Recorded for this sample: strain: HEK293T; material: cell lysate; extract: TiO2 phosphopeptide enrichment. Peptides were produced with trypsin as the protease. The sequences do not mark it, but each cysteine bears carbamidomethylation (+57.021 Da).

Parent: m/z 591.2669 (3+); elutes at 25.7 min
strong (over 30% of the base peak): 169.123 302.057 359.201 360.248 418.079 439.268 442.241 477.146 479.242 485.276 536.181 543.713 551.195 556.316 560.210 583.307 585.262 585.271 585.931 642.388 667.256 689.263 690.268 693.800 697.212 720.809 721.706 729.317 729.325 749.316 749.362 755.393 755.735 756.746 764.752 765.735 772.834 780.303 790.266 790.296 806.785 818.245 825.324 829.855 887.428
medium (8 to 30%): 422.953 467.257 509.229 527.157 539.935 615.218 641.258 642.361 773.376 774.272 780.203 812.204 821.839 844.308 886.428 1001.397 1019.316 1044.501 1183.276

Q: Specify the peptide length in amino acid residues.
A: Length: 16 residues.

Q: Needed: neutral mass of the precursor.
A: The calculation (m/z − 1.00728) × 3 returns 1770.779 Da.

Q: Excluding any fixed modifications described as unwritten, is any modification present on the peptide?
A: Yes, the following: phosphorylation on Y6.

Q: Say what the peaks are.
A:
442.241  y4
642.361  y6
886.428  y8
479.242  y9++
1044.501  y10
693.800  y12++
729.317  y13++
772.834  y14++
829.855  y15++
485.276  b5
1001.397  b9
720.809  y13-NH3++
467.257  b5-H2O
585.262  prec-H2O+++

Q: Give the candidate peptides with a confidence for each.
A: INSAVY[+79.9663]SADESLSAHK
Reliability: 99%

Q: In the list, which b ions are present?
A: b5 and b9.

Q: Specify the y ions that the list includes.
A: y4, y6, y8, y9, y10, y12, y13, y14 and y15.

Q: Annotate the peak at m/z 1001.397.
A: For m/z 1001.397, the assignment is b9: the first 9 residues (INSAVYSAD), charge 1+.

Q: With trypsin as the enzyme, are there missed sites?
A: It has none.